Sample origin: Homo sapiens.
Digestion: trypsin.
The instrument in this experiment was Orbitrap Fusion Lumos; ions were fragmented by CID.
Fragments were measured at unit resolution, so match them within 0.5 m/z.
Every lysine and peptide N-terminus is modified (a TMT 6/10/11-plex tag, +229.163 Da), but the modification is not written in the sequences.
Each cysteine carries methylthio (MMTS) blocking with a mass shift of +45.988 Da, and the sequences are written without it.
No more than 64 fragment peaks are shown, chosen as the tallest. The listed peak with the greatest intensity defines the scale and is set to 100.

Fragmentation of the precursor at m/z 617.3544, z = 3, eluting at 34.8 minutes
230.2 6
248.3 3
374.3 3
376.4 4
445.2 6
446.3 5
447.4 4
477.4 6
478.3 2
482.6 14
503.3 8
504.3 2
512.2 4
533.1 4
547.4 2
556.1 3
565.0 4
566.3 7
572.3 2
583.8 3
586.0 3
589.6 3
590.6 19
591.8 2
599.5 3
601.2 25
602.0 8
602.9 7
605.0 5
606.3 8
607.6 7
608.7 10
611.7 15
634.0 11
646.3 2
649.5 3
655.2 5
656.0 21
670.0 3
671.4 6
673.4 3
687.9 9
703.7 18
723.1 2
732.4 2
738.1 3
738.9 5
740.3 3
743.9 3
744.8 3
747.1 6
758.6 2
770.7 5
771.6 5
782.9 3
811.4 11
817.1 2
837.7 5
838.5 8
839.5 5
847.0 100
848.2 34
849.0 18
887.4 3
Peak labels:
| m/z | ion |
|---|---|
| 376.4 | y1 +K |
| 477.4 | y2 +T |
| 482.6 | y4^2 +KE |
| 590.6 | y6^2 +SE |
| 703.7 | y8^2 +PE |
| 374.3 | b2 +GS |
| 445.2 | b3 +A |
| 671.4 | b5 +PE |
| 887.4 | b7 +SE |
| 611.7 | parent-18^3 |
| 478.3 | y2+i |
Peptide matches:
1. GSAPESEKETK	very high
Elemental formula: C71[13C]12H139N16[15N]3O27
Calculated mass: 1849.0401 Da
Mass error: +0.7 ppm
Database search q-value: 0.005
Protein: Mast cell carboxypeptidase A (CPA3, P15088)
Observed mass: 1849.041 Da